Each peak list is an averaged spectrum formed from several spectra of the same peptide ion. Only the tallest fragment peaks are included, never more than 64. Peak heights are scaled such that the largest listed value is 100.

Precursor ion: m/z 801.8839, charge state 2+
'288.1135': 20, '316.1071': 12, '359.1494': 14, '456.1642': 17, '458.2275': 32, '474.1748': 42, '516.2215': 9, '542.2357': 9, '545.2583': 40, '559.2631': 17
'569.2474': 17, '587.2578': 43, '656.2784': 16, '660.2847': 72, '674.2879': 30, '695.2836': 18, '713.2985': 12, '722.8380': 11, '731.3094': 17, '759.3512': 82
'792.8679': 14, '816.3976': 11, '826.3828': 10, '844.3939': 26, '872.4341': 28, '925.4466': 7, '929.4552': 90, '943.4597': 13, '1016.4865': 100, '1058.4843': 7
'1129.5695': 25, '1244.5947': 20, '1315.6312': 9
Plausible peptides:
1) SAEADLSGLVDSPEGR	very strong
Modified residues: none
Formula: C65H107N19O28
Intensity explained: 96%
Bond coverage: 11 of 15
Stretches of unproven order: S1-A2, P13-R16
Annotation: 1016.4865 = y10; 929.4552 = y9; 759.3512 = y7; 660.2847 = y6; 587.2578 = b6; 474.1748 = b5; 545.2583 = y5; 458.2275 = y4; 674.2879 = b7; 872.4341 = y8; 844.3939 = b9; 1129.5695 = y11; 1244.5947 = y12; 288.1135 = b3; 559.2631 = a6; 731.3094 = b8; 569.2474 = b6-H2O; 456.1642 = b5-H2O; 656.2784 = b7-H2O; 359.1494 = b4; 792.8679 = precursor-H2O++; 943.4597 = b10; 713.2985 = b8-H2O; 316.1071 = int EAD; 816.3976 = a9; 722.8380 = y14++; 826.3828 = b9-H2O; 1315.6312 = y13; 1058.4843 = b11; 925.4466 = b10-H2O

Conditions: Species: Zea mays. How were the ions fragmented? By CID.